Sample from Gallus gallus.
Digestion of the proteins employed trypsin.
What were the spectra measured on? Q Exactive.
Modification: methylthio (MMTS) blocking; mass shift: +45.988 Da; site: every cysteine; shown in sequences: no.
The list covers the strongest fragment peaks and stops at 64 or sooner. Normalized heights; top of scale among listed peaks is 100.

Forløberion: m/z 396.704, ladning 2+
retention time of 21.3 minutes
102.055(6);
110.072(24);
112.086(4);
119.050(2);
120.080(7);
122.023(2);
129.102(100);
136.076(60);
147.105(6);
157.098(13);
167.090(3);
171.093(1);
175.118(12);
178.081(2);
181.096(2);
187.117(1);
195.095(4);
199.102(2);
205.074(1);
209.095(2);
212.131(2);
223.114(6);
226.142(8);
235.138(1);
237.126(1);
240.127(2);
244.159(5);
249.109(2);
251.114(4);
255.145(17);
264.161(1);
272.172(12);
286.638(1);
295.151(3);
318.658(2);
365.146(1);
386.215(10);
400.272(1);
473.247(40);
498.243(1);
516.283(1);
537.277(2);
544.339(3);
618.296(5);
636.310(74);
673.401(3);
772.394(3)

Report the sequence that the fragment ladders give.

Precursor: m/z 396.704; charge: 2+; neutral mass: 791.393 Da.

Take water plus a proton (19.018) as the start and read the y series from the C-terminus:
y1 175.118: +156.100 = R
y2 272.172: +97.054 = P
y3 386.215: +114.043 = N
y4 473.247: +87.032 = S
y5 636.310: +163.063 = Y
MH+ minus the last y ion: 156.09 = possibly R, or G + V

Combined: [156.09 Da]YSNPR. These steps give only the mass of each gap.

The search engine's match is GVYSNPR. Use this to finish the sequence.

156.09 = GV (calculated 156.090)
Its calculated mass is 791.393 Da, and the precursor gives 791.393.

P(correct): 99%
Marked peaks: 112.086 Imm-R-NH3, 129.102 a2, 136.076 Imm-Y, 157.098 b2, 175.118 y1, 237.126 y4 2+, 255.145 y2-NH3, 272.172 y2, 318.658 y5 2+, 365.146 YSN internal, 386.215 y3, 473.247 y4, 636.310 y5